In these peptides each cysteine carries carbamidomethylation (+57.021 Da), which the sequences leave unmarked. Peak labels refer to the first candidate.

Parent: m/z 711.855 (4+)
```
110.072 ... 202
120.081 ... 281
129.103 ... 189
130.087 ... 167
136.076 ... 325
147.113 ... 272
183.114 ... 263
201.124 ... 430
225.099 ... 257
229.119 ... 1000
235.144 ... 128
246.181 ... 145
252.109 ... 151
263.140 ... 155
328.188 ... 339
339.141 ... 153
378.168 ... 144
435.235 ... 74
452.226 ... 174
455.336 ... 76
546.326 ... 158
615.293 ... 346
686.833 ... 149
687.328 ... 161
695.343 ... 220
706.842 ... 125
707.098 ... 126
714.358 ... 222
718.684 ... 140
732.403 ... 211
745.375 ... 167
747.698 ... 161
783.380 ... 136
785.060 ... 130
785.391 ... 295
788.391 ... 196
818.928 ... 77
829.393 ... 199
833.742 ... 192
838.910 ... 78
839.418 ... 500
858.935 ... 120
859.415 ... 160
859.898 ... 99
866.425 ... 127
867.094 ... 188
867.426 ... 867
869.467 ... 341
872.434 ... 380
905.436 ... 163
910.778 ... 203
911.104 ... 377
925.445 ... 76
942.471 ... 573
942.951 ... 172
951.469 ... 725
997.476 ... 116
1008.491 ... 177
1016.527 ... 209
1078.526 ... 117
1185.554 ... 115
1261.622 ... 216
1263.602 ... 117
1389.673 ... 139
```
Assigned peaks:
147.113 → y1 +K
246.181 → y2 +V
546.326 → y5 +TQA
732.403 → y6 +W
869.467 → y7 +H
435.235 → y7(2+)
1016.527 → y8 +F
1261.622 → y10 +NM
1389.673 → y11 +Q
695.343 → y11(2+)
788.391 → y13(2+) +SV
838.910 → y14(2+) +T
867.426 → y15(2+) +G
951.469 → y17(2+) +PA
1008.491 → y18(2+) +N
785.060 → y21(3+) +LSH
839.418 → y22(3+) +Y
872.434 → y23(3+) +V
910.778 → y24(3+) +D
229.119 → b2 +LD
328.188 → b3 +V
942.471 → b8
129.103 → y1-H2O
130.087 → y1-NH3
686.833 → y11-NH3(2+)
942.951 → y17-NH3(2+)
925.445 → b8-NH3
783.380 → b15-NH3(2+)
905.436 → b17-H2O(2+)
201.124 → a2
707.098 → prec-H2O(4+)
225.099 → internal SH
235.144 → internal VY-CO
252.109 → internal HN
263.140 → internal VY
339.141 → internal SHN
378.168 → internal DVY
452.226 → internal LSHN
110.072 → imm(H)
120.081 → imm(F)
136.076 → imm(Y)
785.391 → y21(3+) iso1
911.104 → y24(3+) iso1
Proposed peptide: LDVYLSHNPAGTSVQNMFHWTQAVK isolated at M+1
ID confidence: good
Runners-up: -
Mods: none
Molecular formula: C128H191N35O37S
Theoretical neutral mass: 2842.3861 Da
From protein: Gastric triacylglycerol lipase (LIPF, P07098)
Protein positions: 275-299
Taxon: Homo sapiens
Observed mass: 2843.391 Da (M+1 peak)

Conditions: Sample from Homo sapiens. The digesting enzyme was trypsin. Fragmentation was done with HCD.